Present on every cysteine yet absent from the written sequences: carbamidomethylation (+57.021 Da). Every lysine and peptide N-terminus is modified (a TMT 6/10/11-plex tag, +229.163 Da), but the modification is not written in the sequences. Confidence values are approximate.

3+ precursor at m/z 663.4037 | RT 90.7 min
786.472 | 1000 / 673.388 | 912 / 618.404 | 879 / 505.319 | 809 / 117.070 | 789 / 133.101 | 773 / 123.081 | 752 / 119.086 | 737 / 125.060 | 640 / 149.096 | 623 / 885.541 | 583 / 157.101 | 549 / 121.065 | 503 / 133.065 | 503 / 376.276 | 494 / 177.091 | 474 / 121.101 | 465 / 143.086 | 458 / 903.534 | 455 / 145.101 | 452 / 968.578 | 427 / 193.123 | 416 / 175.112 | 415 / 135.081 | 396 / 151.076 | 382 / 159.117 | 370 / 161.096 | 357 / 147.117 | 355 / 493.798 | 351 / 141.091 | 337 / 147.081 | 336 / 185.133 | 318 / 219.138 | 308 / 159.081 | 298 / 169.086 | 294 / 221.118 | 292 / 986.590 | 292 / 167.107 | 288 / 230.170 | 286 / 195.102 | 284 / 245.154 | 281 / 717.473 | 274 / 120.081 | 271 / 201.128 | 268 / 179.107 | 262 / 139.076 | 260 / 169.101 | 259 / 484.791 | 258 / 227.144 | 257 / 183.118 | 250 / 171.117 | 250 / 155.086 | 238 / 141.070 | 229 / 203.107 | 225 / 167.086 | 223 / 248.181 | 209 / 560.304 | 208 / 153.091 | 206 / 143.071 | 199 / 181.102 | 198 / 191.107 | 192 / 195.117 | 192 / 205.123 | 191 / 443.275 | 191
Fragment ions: y1 at 376.28; y2 at 505.32; y3 at 618.40; y4 at 717.47; y6 at 903.53; b3 at 560.30; b4 at 673.39; b5 at 786.47; b6 at 885.54; b7 at 986.59; b7-H2O at 968.58; intact tag at 230.17
Proposed sequence: WSGLLVTVGEVLEK
Conf.: 0.99
Lower-ranked matches: -
Theoretical neutral mass: 1987.1760 Da
Precursor error: +6.7 ppm
Protein: Protein PRRC1 (Prrc1, Q3UPH1)
Protein positions: 387-400
Species: Mus musculus
Residues the ladder does not order: W1-G3, G9-E10

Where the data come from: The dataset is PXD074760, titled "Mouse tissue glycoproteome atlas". The sample is from Mus musculus. Conditions of this sample: strain: C57BL/6N; material: small intestine; extract: glycopeptide enriched (ZIC-HILIC); sex: 5 male and 5 female mice plus pooled reference in one TMT set. Cleavage enzyme: trypsin. Precursors were fragmented using HCD; instrument: Orbitrap Exploris 240.